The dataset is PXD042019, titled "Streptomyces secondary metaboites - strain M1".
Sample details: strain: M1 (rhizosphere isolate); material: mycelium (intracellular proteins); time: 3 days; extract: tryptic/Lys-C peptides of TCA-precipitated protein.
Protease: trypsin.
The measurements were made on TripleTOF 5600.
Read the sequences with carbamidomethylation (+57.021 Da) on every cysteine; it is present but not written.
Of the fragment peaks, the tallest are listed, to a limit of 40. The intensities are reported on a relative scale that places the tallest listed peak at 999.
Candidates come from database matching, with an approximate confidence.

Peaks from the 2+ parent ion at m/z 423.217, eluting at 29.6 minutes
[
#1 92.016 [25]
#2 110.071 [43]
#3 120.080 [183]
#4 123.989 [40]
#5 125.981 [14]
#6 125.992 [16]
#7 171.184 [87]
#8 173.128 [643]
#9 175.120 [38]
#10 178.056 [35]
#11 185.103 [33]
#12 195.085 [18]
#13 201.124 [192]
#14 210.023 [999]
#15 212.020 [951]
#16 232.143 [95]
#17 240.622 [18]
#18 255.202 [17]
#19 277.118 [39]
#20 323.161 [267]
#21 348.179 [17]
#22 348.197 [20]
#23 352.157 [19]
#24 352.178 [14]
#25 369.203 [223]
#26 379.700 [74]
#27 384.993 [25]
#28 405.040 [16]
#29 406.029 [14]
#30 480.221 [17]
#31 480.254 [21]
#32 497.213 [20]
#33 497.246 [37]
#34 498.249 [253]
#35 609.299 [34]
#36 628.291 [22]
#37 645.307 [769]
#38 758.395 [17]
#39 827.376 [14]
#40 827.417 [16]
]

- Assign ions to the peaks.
  175.120	y1 +R
232.143	y2 +G
369.203	y3 +H
498.249	y4 +E
645.307	y5 +F
323.161	y5++
758.395	y6 +L
379.700	y6++
201.124	b2 +SL
348.197	b3 +F
352.178	y3-NH3
240.622	y4-H2O++
628.291	y5-NH3
173.128	a2
277.118	FE internal
110.071	imm H
120.080	imm F

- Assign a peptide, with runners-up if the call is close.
  #1 SLFEHGR (99%)

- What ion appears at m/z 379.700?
  The peak at m/z 379.700 belongs to y6++, i.e. the last 6 residues (LFEHGR), charge 2+.

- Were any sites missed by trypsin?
  None.

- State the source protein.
  Large ribosomal subunit protein bL17 (rplQ, A0A2U8NMD8), residues 27 to 33.